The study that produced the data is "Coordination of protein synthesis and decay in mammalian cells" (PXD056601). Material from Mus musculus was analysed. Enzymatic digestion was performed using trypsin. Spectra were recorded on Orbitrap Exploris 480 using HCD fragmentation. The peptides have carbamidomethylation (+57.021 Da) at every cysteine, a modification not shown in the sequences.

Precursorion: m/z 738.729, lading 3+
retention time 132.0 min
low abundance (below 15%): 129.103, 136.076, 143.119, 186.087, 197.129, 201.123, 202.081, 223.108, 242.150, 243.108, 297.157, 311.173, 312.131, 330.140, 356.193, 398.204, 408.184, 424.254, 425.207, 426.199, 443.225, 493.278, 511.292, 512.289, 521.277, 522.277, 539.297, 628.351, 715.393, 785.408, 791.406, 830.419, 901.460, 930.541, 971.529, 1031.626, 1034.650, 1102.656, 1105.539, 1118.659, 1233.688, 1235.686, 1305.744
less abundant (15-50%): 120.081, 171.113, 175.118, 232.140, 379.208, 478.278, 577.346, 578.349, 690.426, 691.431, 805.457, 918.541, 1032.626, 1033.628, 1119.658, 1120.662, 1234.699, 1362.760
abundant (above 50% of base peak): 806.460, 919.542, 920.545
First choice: LAPWVTLTVQGFADSPVAWR - probable
PTMs: none
Share of listed intensity explained: 8%
Backbone bonds with an ion: 6 of 19
Protein's organism: Mus musculus
Order not fixed by the main ion series: L1-Q10, G11-F12, P16-W19
Peaks accounted for:
120.081  imm(F)
175.118  y_1
628.351  y_5
715.393  y_6
830.419  y_7
901.460  y_8
1105.539  y_10